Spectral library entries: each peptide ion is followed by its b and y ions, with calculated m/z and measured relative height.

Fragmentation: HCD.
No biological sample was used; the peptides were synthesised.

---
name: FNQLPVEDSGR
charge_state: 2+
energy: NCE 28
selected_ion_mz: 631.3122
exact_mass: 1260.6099
ms2:
- mz: 262.119
  I: 10.0
  ion: "b(2)"
- mz: 319.172
  I: 5.0
  ion: "y(3)"
- mz: 380.185
  I: 6.0
  ion: "y(7)++"
- mz: 390.177
  I: 28.0
  ion: "b(3)"
- mz: 434.199
  I: 3.0
  ion: "y(4)"
- mz: 436.727
  I: 1.0
  ion: "y(8)++"
- mz: 503.261
  I: 9.0
  ion: "b(4)"
- mz: 563.242
  I: 3.0
  ion: "y(5)"
- mz: 662.310
  I: 2.0
  ion: "y(6)"
- mz: 759.363
  I: 100.0
  ion: "y(7)"
- mz: 872.447
  I: 16.0
  ion: "y(8)"
- mz: 1000.506
  I: 7.0
  ion: "y(9)"

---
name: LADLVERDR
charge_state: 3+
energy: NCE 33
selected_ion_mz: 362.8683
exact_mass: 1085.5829
ms2:
- mz: 175.119
  I: 41.0
  ion: "y(1)"
- mz: 185.128
  I: 7.0
  ion: "b(2)"
- mz: 223.627
  I: 17.0
  ion: "y(3)++"
- mz: 288.148
  I: 3.0
  ion: "y(4)++"
- mz: 290.146
  I: 7.0
  ion: "y(2)"
- mz: 300.155
  I: 11.0
  ion: "b(3)"
- mz: 337.683
  I: 8.0
  ion: "y(5)++"
- mz: 394.225
  I: 100.0
  ion: "y(6)++"
- mz: 446.247
  I: 1.0
  ion: "y(3)"
- mz: 451.738
  I: 48.0
  ion: "y(7)++"
- mz: 487.257
  I: 82.0
  ion: "y(8)++"
- mz: 575.290
  I: 3.0
  ion: "y(4)"
- mz: 674.358
  I: 3.0
  ion: "y(5)"

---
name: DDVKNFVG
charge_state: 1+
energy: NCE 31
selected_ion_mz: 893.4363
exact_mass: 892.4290
ms2:
- mz: 231.061
  I: 22.0
  ion: "b(2)"
- mz: 330.130
  I: 39.0
  ion: "b(3)"
- mz: 458.225
  I: 24.0
  ion: "b(4)"
- mz: 564.314
  I: 40.0
  ion: "y(5)"
- mz: 572.267
  I: 100.0
  ion: "b(5)"
- mz: 663.382
  I: 25.0
  ion: "y(6)"
- mz: 719.336
  I: 77.0
  ion: "b(6)"
- mz: 818.404
  I: 38.0
  ion: "b(7)"

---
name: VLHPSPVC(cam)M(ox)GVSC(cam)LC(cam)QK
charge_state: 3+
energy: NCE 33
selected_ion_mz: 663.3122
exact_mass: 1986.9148
ms2:
- mz: 147.113
  I: 10.0
  ion: "y(1)"
- mz: 213.160
  I: 1.0
  ion: "b(2)"
- mz: 275.171
  I: 8.0
  ion: "y(2)"
- mz: 316.182
  I: 5.0
  ion: "b(6)++"
- mz: 350.219
  I: 45.0
  ion: "b(3)"
- mz: 365.716
  I: 3.0
  ion: "b(7)++"
- mz: 398.178
  I: 2.0
  ion: "y(6)++"
- mz: 435.202
  I: 28.0
  ion: "y(3)"
- mz: 445.731
  I: 9.0
  ion: "b(8)++"
- mz: 519.249
  I: 4.0
  ion: "b(9)++"
- mz: 534.303
  I: 15.0
  ion: "b(5)"
- mz: 547.760
  I: 9.0
  ion: "b(10)++"
- mz: 548.286
  I: 19.0
  ion: "y(4)"
- mz: 597.294
  I: 3.0
  ion: "b(11)++"
- mz: 629.756
  I: 4.0
  ion: "y(10)++"
- mz: 631.356
  I: 4.0
  ion: "b(6)"
- mz: 708.317
  I: 18.0
  ion: "y(5)"
- mz: 727.817
  I: 1.0
  ion: "y(12)++"
- mz: 730.425
  I: 44.0
  ion: "b(7)"
- mz: 795.349
  I: 100.0
  ion: "y(6)"
- mz: 890.455
  I: 16.0
  ion: "b(8)"
- mz: 894.417
  I: 11.0
  ion: "y(7)"
- mz: 951.439
  I: 34.0
  ion: "y(8)"
- mz: 1037.491
  I: 4.0
  ion: "b(9)"
- mz: 1094.512
  I: 15.0
  ion: "b(10)"
- mz: 1098.474
  I: 6.0
  ion: "y(9)"
- mz: 1193.581
  I: 3.0
  ion: "b(11)"
- mz: 1258.505
  I: 2.0
  ion: "y(10)"

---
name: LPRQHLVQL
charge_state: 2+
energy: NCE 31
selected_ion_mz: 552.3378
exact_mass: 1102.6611
ms2:
- mz: 132.102
  I: 8.0
  ion: "y(1)"
- mz: 260.160
  I: 25.0
  ion: "y(2)"
- mz: 316.685
  I: 60.0
  ion: "b(5)++"
- mz: 359.229
  I: 66.0
  ion: "y(3)"
- mz: 367.245
  I: 5.0
  ion: "b(3)"
- mz: 373.227
  I: 100.0
  ion: "b(6)++"
- mz: 422.761
  I: 57.0
  ion: "b(7)++"
- mz: 486.791
  I: 62.0
  ion: "b(8)++"
- mz: 495.304
  I: 6.0
  ion: "b(4)"
- mz: 495.796
  I: 15.0
  ion: "y(8)++"
- mz: 609.372
  I: 2.0
  ion: "y(5)"
- mz: 632.363
  I: 84.0
  ion: "b(5)"
- mz: 745.447
  I: 54.0
  ion: "b(6)"
- mz: 844.515
  I: 88.0
  ion: "b(7)"
- mz: 893.532
  I: 6.0
  ion: "y(7)"
- mz: 972.574
  I: 3.0
  ion: "b(8)"
- mz: 990.584
  I: 10.0
  ion: "y(8)"

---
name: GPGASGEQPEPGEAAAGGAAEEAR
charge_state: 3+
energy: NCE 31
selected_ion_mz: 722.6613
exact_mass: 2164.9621
ms2:
- mz: 155.081
  I: 12.0
  ion: "b(2)"
- mz: 175.119
  I: 8.0
  ion: "y(1)"
- mz: 212.103
  I: 4.0
  ion: "b(3)"
- mz: 246.156
  I: 12.0
  ion: "y(2)"
- mz: 283.140
  I: 7.0
  ion: "b(4)"
- mz: 352.172
  I: 3.0
  ion: "y(7)++"
- mz: 370.172
  I: 4.0
  ion: "b(5)"
- mz: 375.199
  I: 7.0
  ion: "y(3)"
- mz: 416.201
  I: 1.0
  ion: "y(9)++"
- mz: 427.194
  I: 3.0
  ion: "b(6)"
- mz: 504.241
  I: 12.0
  ion: "y(4)"
- mz: 556.236
  I: 6.0
  ion: "b(7)"
- mz: 575.278
  I: 25.0
  ion: "y(5)"
- mz: 628.797
  I: 14.0
  ion: "y(14)++"
- mz: 646.315
  I: 11.0
  ion: "y(6)"
- mz: 684.295
  I: 37.0
  ion: "b(8)"
- mz: 703.337
  I: 32.0
  ion: "y(7)"
- mz: 760.358
  I: 100.0
  ion: "y(8)"
- mz: 781.348
  I: 3.0
  ion: "b(9)"
- mz: 831.396
  I: 51.0
  ion: "y(9)"
- mz: 902.433
  I: 22.0
  ion: "y(10)"
- mz: 910.390
  I: 59.0
  ion: "b(10)"
- mz: 973.470
  I: 11.0
  ion: "y(11)"
- mz: 977.940
  I: 3.0
  ion: "y(21)++"
- mz: 1064.464
  I: 4.0
  ion: "b(12)"
- mz: 1102.512
  I: 2.0
  ion: "y(12)"
- mz: 1159.534
  I: 2.0
  ion: "y(13)"
- mz: 1193.507
  I: 12.0
  ion: "b(13)"
- mz: 1256.587
  I: 6.0
  ion: "y(14)"
- mz: 1264.544
  I: 6.0
  ion: "b(14)"
- mz: 1335.581
  I: 3.0
  ion: "b(15)"

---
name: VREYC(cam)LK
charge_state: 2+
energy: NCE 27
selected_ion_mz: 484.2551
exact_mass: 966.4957
ms2:
- mz: 147.113
  I: 65.0
  ion: "y(1)"
- mz: 256.177
  I: 6.0
  ion: "b(2)"
- mz: 260.197
  I: 26.0
  ion: "y(2)"
- mz: 354.660
  I: 24.0
  ion: "b(5)++"
- mz: 385.219
  I: 6.0
  ion: "b(3)"
- mz: 420.228
  I: 7.0
  ion: "y(3)"
- mz: 434.721
  I: 3.0
  ion: "y(6)++"
- mz: 548.283
  I: 25.0
  ion: "b(4)"
- mz: 583.291
  I: 5.0
  ion: "y(4)"
- mz: 708.313
  I: 95.0
  ion: "b(5)"
- mz: 712.333
  I: 9.0
  ion: "y(5)"
- mz: 821.397
  I: 100.0
  ion: "b(6)"

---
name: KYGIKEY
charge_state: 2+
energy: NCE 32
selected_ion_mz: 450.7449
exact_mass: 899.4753
ms2:
- mz: 182.081
  I: 100.0
  ion: "y(1)"
- mz: 292.166
  I: 18.2
  ion: "b(2)"
- mz: 311.124
  I: 9.1
  ion: "y(2)"
- mz: 349.187
  I: 4.5
  ion: "b(3)"
- mz: 360.208
  I: 13.6
  ion: "b(6)++"
- mz: 439.219
  I: 90.9
  ion: "y(3)"
- mz: 462.271
  I: 50.0
  ion: "b(4)"
- mz: 552.303
  I: 9.1
  ion: "y(4)"
- mz: 590.366
  I: 22.7
  ion: "b(5)"
- mz: 609.324
  I: 59.1
  ion: "y(5)"
- mz: 719.409
  I: 13.6
  ion: "b(6)"
- mz: 772.388
  I: 59.1
  ion: "y(6)"

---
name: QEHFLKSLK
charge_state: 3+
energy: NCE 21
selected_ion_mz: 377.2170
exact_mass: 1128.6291
ms2:
- mz: 147.113
  I: 61.0
  ion: "y(1)"
- mz: 238.166
  I: 6.0
  ion: "y(4)++"
- mz: 260.197
  I: 9.0
  ion: "y(2)"
- mz: 294.708
  I: 13.0
  ion: "y(5)++"
- mz: 328.164
  I: 6.0
  ion: "b(5)++"
- mz: 347.229
  I: 57.0
  ion: "y(3)"
- mz: 368.242
  I: 77.0
  ion: "y(6)++"
- mz: 435.727
  I: 9.0
  ion: "b(7)++"
- mz: 436.771
  I: 100.0
  ion: "y(7)++"
- mz: 475.324
  I: 60.0
  ion: "y(4)"
- mz: 492.269
  I: 73.0
  ion: "b(8)++"
- mz: 501.293
  I: 49.0
  ion: "y(8)++"
- mz: 588.408
  I: 28.0
  ion: "y(5)"
- mz: 655.320
  I: 10.0
  ion: "b(5)"
- mz: 735.476
  I: 12.0
  ion: "y(6)"

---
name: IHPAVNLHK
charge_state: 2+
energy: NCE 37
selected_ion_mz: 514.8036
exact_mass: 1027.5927
ms2:
- mz: 147.113
  I: 6.0
  ion: "y(1)"
- mz: 251.150
  I: 100.0
  ion: "b(2)"
- mz: 284.172
  I: 24.0
  ion: "y(2)"
- mz: 389.732
  I: 5.0
  ion: "y(7)++"
- mz: 397.256
  I: 7.0
  ion: "y(3)"
- mz: 458.262
  I: 2.0
  ion: "y(8)++"
- mz: 511.299
  I: 9.0
  ion: "y(4)"
- mz: 610.367
  I: 7.0
  ion: "y(5)"
- mz: 632.352
  I: 20.0
  ion: "b(6)"
- mz: 681.404
  I: 5.0
  ion: "y(6)"
- mz: 778.457
  I: 73.0
  ion: "y(7)"